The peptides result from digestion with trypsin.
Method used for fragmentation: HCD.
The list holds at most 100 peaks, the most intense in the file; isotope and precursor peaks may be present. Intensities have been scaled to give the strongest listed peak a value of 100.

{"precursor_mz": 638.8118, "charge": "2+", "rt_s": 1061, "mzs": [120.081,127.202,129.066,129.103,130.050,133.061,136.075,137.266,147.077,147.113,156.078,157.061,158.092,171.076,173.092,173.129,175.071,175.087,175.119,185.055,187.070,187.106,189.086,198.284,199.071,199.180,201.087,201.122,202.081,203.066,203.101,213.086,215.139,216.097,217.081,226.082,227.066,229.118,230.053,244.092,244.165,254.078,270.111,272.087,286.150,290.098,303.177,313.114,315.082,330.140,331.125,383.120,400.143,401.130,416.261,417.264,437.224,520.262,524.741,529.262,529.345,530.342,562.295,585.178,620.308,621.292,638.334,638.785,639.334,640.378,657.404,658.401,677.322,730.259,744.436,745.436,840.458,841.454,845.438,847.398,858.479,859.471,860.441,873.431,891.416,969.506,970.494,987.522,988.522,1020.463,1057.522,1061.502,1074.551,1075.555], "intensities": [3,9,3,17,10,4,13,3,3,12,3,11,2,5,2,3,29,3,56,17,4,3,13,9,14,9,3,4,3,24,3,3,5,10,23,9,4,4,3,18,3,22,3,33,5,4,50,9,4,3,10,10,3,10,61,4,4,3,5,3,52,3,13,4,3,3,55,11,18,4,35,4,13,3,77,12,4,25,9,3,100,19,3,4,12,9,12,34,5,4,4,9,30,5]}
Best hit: DSSENSQLLQR
Reliability: 99%
Chemical formula: C50H85N17O22 | Explained intensity: 66% | Bond coverage: 9 of 10 | Observed mass: 1275.609 Da
Matched peaks: 858.48 y7; 744.44 y6; 416.26 y3; 175.12 y1; 529.35 y4; 303.18 y2; 657.40 y5; 987.52 y8; 272.09 b3-H2O; 1074.55 y9; 175.07 a2; 841.45 y7-NH3; 203.07 b2; 217.08 int(SE); 244.09 int(EN); 185.06 b2-H2O; 199.07 int(SE-H2O); 189.09 int(SE-CO); 745.44 y6 isotope; 970.49 y8-NH3; 216.10 int(SQ); 331.13 int(SEN); 401.13 b4-H2O; 313.11 int(SEN-H2O); 969.51 y8-H2O; 226.08 int(EN-H2O); 1075.56 y9 isotope; 988.52 y8 isotope; 286.15 y2-NH3; 417.26 y3 isotope; 290.10 b3; 1057.52 y9-NH3; 730.26 b7-H2O; 202.08 int(NS); 529.26 y9-NH3 2+; 330.14 int(NSQ); 158.09 y1-NH3